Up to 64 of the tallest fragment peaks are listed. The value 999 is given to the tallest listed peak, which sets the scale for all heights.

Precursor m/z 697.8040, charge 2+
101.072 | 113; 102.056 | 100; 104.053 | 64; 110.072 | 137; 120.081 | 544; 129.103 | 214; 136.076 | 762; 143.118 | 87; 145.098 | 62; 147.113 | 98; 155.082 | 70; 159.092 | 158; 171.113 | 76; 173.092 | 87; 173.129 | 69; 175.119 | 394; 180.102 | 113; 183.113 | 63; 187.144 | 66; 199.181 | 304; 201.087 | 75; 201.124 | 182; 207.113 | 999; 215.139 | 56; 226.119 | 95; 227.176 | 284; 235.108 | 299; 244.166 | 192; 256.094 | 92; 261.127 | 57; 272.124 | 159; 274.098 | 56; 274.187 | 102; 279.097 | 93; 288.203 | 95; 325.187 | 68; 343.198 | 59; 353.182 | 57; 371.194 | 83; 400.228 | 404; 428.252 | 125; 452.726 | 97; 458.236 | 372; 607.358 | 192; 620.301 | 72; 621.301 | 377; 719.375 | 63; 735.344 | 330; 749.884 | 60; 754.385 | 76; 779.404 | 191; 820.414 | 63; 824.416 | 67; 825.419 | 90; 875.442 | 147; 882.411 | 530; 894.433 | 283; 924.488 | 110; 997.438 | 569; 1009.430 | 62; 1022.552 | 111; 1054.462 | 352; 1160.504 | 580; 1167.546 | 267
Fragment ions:
175.119 → y(1)
458.236 → y(4)
621.301 → y(5)
735.344 → y(6)
882.411 → y(7)
997.438 → y(8)
1160.504 → y(9)
235.108 → b(2)
207.113 → a(2)
155.082 → int(GP)
279.097 → int(YD)
102.056 → Imm-E
120.081 → Imm-F
136.076 → Imm-Y
Suggested sequence: SFYDFNYGPER - 99%
Elemental formula: C65H83N15O20
Intensity explained: 49%
Protein: GPI-anchor transamidase subunit 8 (GPI8) (Tb10.61.3060, Q388L3)
Location: 261-271
Organism: Trypanosoma brucei
Residues the ladder does not order: S1-F2, G8-E10

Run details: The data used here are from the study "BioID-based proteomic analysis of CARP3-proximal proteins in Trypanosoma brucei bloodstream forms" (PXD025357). Organism(s): Trypanosoma brucei. Sample conditions: material: cells; time: bloodstream form. Cleavage enzyme: trypsin. Recorded on Q Exactive. The software merged each recognised isotope cluster into one peak at charge 1.